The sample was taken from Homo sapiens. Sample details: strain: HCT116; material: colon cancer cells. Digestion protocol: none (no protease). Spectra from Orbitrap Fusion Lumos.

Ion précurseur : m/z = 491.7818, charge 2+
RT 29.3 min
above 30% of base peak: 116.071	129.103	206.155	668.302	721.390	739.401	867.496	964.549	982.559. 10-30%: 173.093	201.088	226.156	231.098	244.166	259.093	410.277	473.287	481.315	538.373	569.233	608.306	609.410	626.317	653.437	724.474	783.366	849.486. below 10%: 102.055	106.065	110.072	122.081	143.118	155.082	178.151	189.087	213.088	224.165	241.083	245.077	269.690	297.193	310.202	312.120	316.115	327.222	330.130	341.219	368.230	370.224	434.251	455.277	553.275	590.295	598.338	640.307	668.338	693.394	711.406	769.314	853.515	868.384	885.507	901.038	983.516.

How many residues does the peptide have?
9 residues.

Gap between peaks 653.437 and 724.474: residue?
Gap 71.037: alanine (A), residue mass 71.037.

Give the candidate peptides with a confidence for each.
EEAPKAIKP
Chance of being right: 0.99
Next best: nothing close

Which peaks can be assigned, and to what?
102.06 is a1 | 116.07 is y1 | 173.09 is int. EA-CO | 201.09 is int. EA | 226.16 is y2-H2O | 231.10 is a2 | 241.08 is b2-H2O | 244.17 is y2 | 259.09 is b2 | 297.19 is int. APK | 312.12 is b3-H2O | 327.22 is y6²⁺ | 330.13 is b3 | 368.23 is int. APKA | 410.28 is y4-H2O | 434.25 is b8²⁺ | 538.37 is int. PKAIK | 608.31 is b6-H2O | 626.32 is b6 | 653.44 is y6 | 711.41 is a7 | 721.39 is b7-H2O | 724.47 is y7 | 739.40 is b7 | 849.49 is b8-H2O | 853.52 is y8 | 867.50 is b8 | 982.56 is precursor

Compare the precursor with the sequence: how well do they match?
Calculation gives m/z 491.7820, hence an error of -0.5 ppm.

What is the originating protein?
Death-inducer obliterator 1 (DIDO1, Q9BTC0), residues 10 to 18.